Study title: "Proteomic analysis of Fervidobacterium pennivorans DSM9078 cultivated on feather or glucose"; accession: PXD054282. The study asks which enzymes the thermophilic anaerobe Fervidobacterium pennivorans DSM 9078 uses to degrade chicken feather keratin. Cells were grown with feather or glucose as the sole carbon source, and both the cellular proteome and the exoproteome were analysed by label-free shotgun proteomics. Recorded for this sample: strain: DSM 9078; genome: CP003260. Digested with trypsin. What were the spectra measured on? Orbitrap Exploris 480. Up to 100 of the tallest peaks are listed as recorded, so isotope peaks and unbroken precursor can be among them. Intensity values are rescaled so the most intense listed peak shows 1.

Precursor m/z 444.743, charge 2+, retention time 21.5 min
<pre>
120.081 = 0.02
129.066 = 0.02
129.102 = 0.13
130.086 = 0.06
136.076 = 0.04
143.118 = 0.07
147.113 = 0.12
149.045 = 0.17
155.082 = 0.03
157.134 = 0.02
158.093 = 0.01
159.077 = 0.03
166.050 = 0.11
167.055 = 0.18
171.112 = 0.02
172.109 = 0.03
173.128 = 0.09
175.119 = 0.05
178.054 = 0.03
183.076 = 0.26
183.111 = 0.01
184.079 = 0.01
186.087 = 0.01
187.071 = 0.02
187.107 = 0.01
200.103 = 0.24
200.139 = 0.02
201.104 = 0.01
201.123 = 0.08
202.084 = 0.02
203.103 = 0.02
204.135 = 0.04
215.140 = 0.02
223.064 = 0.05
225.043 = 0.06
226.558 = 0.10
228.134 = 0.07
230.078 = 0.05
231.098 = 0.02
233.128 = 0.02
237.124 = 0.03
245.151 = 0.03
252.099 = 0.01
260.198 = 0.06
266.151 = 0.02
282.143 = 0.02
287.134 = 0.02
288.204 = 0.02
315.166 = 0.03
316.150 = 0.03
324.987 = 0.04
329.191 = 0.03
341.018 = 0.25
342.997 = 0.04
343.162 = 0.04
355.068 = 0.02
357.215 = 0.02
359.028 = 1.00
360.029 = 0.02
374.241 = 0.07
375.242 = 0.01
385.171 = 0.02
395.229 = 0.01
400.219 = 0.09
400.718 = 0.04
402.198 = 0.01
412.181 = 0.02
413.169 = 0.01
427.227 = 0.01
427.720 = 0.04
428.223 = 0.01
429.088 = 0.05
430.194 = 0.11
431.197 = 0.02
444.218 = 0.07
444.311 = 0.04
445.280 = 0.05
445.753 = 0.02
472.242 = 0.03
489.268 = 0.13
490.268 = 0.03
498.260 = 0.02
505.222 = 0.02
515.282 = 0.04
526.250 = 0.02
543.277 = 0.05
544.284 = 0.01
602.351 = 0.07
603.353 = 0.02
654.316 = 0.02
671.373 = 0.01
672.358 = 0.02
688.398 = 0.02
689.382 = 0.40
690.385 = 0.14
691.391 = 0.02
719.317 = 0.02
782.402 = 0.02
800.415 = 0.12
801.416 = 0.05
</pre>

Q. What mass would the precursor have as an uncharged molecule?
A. Taking the proton mass 1.00728 off the m/z and then multiplying by 2 gives 887.471 Da.

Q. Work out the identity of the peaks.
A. 147.113 -> y1, 260.198 -> y2, 374.241 -> y3, 489.268 -> y4, 602.351 -> y5, 689.382 -> y6, 200.103 -> b2, 287.134 -> b3, 400.219 -> b4, 129.102 -> y1-H2O, 130.086 -> y1-NH3, 357.215 -> y3-NH3, 472.242 -> y4-NH3, 671.373 -> y6-H2O, 672.358 -> y6-NH3, 800.415 -> y7-NH3, 183.076 -> b2-NH3, 172.109 -> a2, 316.150 -> int. SID, 343.162 -> int. IDN, 430.194 -> int. SIDN, 184.079 -> b2-NH3 iso1, 201.104 -> b2 iso1, 375.242 -> y3 iso1, 431.197 -> int. SIDN iso1, 490.268 -> y4 iso1, 603.353 -> y5 iso1, 690.385 -> y6 iso1, 691.391 -> y6 iso2, 801.416 -> y7-NH3 iso1

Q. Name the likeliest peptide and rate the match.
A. AQSIDNIK
Confidence: 99%

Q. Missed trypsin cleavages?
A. No, none.